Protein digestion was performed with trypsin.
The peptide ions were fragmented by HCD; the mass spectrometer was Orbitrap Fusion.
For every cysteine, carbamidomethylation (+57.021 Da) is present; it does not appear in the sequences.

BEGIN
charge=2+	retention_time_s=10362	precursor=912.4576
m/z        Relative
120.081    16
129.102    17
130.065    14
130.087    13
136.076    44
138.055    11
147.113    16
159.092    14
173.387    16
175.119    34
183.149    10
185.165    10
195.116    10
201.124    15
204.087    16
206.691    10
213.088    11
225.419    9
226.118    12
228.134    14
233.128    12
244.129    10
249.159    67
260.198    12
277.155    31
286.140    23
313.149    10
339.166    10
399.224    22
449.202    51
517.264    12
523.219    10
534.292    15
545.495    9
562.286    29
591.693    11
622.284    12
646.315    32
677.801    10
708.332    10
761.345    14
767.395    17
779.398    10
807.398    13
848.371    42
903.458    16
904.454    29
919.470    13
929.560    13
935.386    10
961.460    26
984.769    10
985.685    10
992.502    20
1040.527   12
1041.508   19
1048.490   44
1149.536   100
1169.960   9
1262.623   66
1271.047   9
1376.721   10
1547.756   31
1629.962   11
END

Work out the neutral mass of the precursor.
Multiplying (m/z − 1.00728) by 2 gives a neutral mass of 1822.901 Da.

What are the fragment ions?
[(175.119, "y1 +R"), (646.315, "y6"), (761.345, "y7 +D"), (848.371, "y8 +S"), (961.460, "y9 +L"), (1048.490, "y10 +S"), (1149.536, "y11 +T"), (1262.623, "y12 +I"), (1547.756, "y15 +GDI"), (277.155, "b2 +YI"), (449.202, "b4 +GD"), (562.286, "b5 +I"), (249.159, "a2"), (534.292, "a5"), (903.458, "precursor-H2O++"), (201.124, "internal SL"), (286.140, "internal IGD"), (399.224, "internal IGDI"), (136.076, "imm(Y)")]

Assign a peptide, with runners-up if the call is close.
1. YIGDIITSLSDAGEVDR | 99%

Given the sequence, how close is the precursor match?
The m/z calculates to 912.4547, so the error is +3.2 ppm.